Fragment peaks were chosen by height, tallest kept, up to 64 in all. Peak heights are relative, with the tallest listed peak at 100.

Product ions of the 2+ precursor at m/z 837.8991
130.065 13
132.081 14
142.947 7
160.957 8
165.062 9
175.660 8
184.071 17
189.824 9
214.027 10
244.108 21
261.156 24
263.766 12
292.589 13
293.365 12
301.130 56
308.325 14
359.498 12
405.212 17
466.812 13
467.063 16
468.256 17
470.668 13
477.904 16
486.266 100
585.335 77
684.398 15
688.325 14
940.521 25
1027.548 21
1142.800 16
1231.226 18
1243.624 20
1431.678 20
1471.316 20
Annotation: 261.16 = y(2) | 486.27 = y(5) | 585.34 = y(6) | 684.40 = y(7) | 940.52 = y(10) | 1027.55 = y(11) | 1243.62 = y(13) | 1431.68 = y(15) | 244.11 = b(2) | 301.13 = b(3)
Call: GWGMDTSNAAVVGPANK, 0.99
Theoretical neutral mass: 1673.7832 Da
Error: +0.3 ppm
Matched intensity: 54%
Cleavages seen: 9 of 16
Measured neutral mass: 1673.784 Da
Order not shown by the fragments: G1-W2, D5-T6, N8-A10, G13-A15, N16-K17

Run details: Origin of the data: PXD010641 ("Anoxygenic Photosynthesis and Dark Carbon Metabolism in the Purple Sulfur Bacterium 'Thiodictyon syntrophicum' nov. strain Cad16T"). The sample comes from Candidatus Thiodictyon syntrophicum str. Cad16. Cell pellets lysed in sodium deoxycholate, sonicated, digested with iST kit; nanoLC C18 column, Q Exactive DDA, label-free quantification with MaxQuant. Experimental condition: strain: Cad16T; genome: GCA_002813775.1; material: cells from in situ dialysis bag culture; medium: autotrophic Pfennig's medium II; setting: Lake Cadagno chemocline, in situ. Proteins were cut into peptides with trypsin. Measured on Q Exactive (HCD).